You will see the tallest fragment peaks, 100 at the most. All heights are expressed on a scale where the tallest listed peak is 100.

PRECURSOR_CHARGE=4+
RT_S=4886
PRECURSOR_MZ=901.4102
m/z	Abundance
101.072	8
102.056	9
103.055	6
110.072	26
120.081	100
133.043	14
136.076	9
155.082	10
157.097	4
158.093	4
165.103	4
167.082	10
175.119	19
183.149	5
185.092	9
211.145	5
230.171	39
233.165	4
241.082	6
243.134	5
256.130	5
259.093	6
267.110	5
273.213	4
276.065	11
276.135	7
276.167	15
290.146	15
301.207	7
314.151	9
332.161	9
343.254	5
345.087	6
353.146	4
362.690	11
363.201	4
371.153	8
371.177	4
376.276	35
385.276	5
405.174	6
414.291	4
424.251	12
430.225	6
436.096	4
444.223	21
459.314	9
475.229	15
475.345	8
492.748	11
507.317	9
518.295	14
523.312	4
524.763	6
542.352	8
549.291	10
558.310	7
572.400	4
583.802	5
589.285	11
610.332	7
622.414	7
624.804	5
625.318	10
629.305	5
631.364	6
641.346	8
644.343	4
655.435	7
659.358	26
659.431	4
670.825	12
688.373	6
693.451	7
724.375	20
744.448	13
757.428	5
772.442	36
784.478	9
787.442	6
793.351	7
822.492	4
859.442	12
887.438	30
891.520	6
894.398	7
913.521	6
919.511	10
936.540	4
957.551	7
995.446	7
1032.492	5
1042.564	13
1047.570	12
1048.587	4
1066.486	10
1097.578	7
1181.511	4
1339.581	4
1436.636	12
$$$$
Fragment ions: y(1) (175.119); y(2) (276.167); y(4) (518.295); y(6) (793.351); y(7) (894.398); y(8) (995.446); y(9) (1066.486); y(10) (1181.511); y(12) (1339.581); y(13) (1436.636); b(2) (424.251); b(3) (610.332); b(4) (724.375); b(4)++ (362.690); b(5) (887.438); b(5)++ (444.223); b(6)++ (492.748); b(7) (1097.578); b(7)++ (549.291); b(8)++ (629.305); y(1)-NH3 (158.093); b(9)-H2O++ (670.825); a(5) (859.442); int(PGT) (256.130); int(PGTD) (371.153); int(PLC(cam)) (371.177); int(C(cam)DC(cam)) (436.096); immonium E (102.056); immonium H (110.072); immonium F (120.081); immonium C(cam) (133.043); immonium Y (136.076); tag ion (230.171)
Call: (tmt)-GHWNYPLC(cam)TLC(cam)DC(cam)FLPGTDATTC(cam)DLETR
Assignment confidence: firm
Alternatives: none close
Mass error: +5.0 ppm
Backbone bonds with an ion: 17 of 27
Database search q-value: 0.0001
Species: Mus musculus
Order taken from the database: G1-H2, T9-L15, G17-T18, C23-D24, L25-E26

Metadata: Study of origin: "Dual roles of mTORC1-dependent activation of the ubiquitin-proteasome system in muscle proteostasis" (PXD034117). organism=Mus musculus. Digestion protease: trypsin. MS used: Q Exactive HF.